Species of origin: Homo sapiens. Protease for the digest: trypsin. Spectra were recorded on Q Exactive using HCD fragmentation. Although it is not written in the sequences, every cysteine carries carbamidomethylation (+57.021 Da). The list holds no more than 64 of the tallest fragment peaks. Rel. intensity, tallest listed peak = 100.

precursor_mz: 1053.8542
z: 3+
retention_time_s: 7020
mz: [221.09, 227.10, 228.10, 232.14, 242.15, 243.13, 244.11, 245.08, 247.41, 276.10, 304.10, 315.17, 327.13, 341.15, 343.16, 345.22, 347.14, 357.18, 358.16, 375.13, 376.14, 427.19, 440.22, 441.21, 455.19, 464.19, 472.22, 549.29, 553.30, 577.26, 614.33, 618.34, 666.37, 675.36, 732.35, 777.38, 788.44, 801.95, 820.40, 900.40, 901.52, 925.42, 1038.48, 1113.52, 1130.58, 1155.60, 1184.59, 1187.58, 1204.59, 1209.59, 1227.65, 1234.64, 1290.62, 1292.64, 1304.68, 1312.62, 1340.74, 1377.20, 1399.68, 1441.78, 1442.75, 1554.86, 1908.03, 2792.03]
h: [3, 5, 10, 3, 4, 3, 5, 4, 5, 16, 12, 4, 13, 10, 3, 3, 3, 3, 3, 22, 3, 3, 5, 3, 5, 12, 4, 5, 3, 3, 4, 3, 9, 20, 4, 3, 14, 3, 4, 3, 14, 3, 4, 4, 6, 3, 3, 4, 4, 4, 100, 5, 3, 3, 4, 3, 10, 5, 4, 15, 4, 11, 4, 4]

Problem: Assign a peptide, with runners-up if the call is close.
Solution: GYWGLDASAQ[Deamidated]TTSHELTIPNDLIGCIIGR
How sure: 0.85

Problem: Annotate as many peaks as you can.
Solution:
mz,ion
232.14,y2
345.22,y3
618.34,y5
675.36,y6
788.44,y7
901.52,y8
1130.58,y10
1227.65,y11
614.33,y11^2
1340.74,y12
1441.78,y13
1554.86,y14
1908.03,y17
1155.60,y21^2
1234.64,y23^2
1377.20,y26^2
221.09,b2
464.19,b4
1399.68,b26-NH3^2
243.13,internal EL
244.11,internal WG
327.13,internal PND
343.16,internal NDL
427.19,internal TTSH
440.22,internal IPND
455.19,internal TSHE
472.22,internal WGLD
553.30,internal PNDLI

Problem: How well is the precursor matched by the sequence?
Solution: We calculate m/z 1053.8520, so the error is +2.1 ppm.

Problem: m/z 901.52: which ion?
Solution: m/z: 901.52 | Ion: y8 | Description: the last 8 residues (LIGCIIGR), charge 1+

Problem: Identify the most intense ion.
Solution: m/z 1227.65 is assigned as y11, that is, the last 11 residues (PNDLIGCIIGR), charge 1+.